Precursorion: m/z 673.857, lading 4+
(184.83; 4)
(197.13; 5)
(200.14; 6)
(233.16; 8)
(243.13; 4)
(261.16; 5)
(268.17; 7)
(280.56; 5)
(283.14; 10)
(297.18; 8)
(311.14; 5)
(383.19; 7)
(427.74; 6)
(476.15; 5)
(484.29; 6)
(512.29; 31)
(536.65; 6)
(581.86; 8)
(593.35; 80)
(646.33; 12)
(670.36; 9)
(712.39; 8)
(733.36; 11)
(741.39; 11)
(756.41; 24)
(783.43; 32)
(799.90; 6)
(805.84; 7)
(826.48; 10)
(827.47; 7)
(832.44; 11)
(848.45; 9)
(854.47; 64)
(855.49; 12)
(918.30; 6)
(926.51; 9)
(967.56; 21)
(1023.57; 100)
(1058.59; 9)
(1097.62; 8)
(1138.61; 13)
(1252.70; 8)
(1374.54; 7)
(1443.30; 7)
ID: LDRDVLAALEC(cam)ANIDPGLYPAIHR, good, 90%
Calculated mass: 2691.3803 Da
Matched intensity: 67%
Source protein: Ankyrin repeat and LEM domain-containing protein 2 (Ankle2, Q6P1H6)
Location: 854-877
Order not fixed by the main ion series: L1-L6, E10-I14, G17-L18, P20-R24
Marked peaks:
* 593.35 = y5
* 297.18 = y5 2+
* 756.41 = y6
* 926.51 = y8
* 1023.57 = y9
* 512.29 = y9 2+
* 1138.61 = y10
* 712.39 = b6
* 783.43 = b7
* 854.47 = b8
* 427.74 = b8 2+
* 967.56 = b9
* 484.29 = b9 2+
* 826.48 = a8
* 243.13 = int LE
* 268.17 = int PGL
* 383.19 = int IDPG

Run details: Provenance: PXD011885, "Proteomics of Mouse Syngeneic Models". The biological material was derived from Mus musculus. Sample conditions: strain: A20; tumor type: B cell lymphoma; extract: membrane-enriched fraction. Proteins were cut into peptides with trypsin. Which instrument and fragmentation? Q Exactive and HCD.